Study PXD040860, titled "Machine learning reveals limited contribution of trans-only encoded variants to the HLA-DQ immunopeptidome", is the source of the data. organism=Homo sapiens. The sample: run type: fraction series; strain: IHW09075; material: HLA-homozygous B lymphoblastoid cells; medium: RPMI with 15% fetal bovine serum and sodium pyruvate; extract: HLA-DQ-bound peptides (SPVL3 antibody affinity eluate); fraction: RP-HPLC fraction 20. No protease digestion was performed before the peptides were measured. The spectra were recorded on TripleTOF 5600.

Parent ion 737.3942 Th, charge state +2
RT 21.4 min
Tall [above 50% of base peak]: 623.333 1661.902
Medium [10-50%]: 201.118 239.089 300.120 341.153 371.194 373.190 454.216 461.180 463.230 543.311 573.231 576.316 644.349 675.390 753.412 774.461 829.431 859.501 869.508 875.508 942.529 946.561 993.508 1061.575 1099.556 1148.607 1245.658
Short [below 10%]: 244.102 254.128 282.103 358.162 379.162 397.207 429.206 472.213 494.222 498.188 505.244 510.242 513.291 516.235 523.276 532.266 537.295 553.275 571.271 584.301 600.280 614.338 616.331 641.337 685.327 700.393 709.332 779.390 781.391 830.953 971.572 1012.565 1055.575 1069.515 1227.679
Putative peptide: DLPSDATVVLNRSS
Match confidence: 0.99
Lower-ranked matches: none found
Mods: none | Calculated monoisotopic mass: 1472.7471 Da | Explained intensity: 41% | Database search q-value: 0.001 | From protein: Lysosome-associated membrane glycoprotein 1 (LAMP1, P11279) | Location: 66-79 | Neutral mass: 1472.774 Da | Residues whose order the peaks leave open: D1-L2, N11-S14
Labelled peaks:
int(PSD)	300.120
y4	463.230
int(PSDAT)	472.213
y5	576.316
y12-H2O^2	614.338
y12^2	623.333
y6	675.390
y7	774.461
b8-H2O	781.391
y8	875.508
y9	946.561
y10	1061.575
y11	1148.607
y12	1245.658